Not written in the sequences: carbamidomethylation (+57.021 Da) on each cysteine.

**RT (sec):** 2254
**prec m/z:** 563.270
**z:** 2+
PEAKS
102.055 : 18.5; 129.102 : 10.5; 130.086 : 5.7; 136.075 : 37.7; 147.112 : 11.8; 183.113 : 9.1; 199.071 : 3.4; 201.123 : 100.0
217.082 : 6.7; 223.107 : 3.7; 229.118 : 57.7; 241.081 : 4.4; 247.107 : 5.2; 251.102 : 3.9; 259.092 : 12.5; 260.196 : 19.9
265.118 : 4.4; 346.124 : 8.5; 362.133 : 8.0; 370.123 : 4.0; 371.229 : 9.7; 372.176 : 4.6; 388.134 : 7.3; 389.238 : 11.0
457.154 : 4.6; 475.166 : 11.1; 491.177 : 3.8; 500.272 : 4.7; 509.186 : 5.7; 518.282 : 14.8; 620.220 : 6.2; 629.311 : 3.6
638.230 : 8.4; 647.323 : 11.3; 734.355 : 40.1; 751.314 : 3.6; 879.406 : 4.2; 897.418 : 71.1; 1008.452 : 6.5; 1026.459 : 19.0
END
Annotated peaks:
147.112,y1 +K
260.196,y2 +L
389.238,y3 +E
518.282,y4 +E
647.323,y5 +E
734.355,y6 +S
897.418,y7 +Y
1026.459,y8 +E
229.118,b2 +VE
129.102,y1-H2O
130.086,y1-NH3
371.229,y3-H2O
500.272,y4-H2O
629.311,y5-H2O
879.406,y7-H2O
1008.452,y8-H2O
201.123,a2
199.071,internal-SE-H2O
217.082,internal-SE
223.107,internal-YS-CO
241.081,internal-EE-H2O
251.102,internal-YS
259.092,internal-EE
346.124,internal-SEE
370.123,internal-EEE-H2O
372.176,internal-EEL
388.134,internal-EEE
475.166,internal-SEEE
509.186,internal-EYSE
102.055,imm(E)
136.075,imm(Y)
Best candidate: VEYSEEELK 99%
Modified residues: none; Elemental formula: C49H76N10O20; Bonds covered: 8 of 8; Source protein: X-ray repair cross-complementing protein 6 (XRCC6, P12956); Protein positions: 557-565; Measured neutral mass: 1124.525 Da

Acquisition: Taxon: Homo sapiens. Conditions of this sample: strain: VCaP; material: prostate cancer cell line. The proteins underwent trypsin digestion. Fragment spectra were generated by HCD and measured on Q Exactive Plus.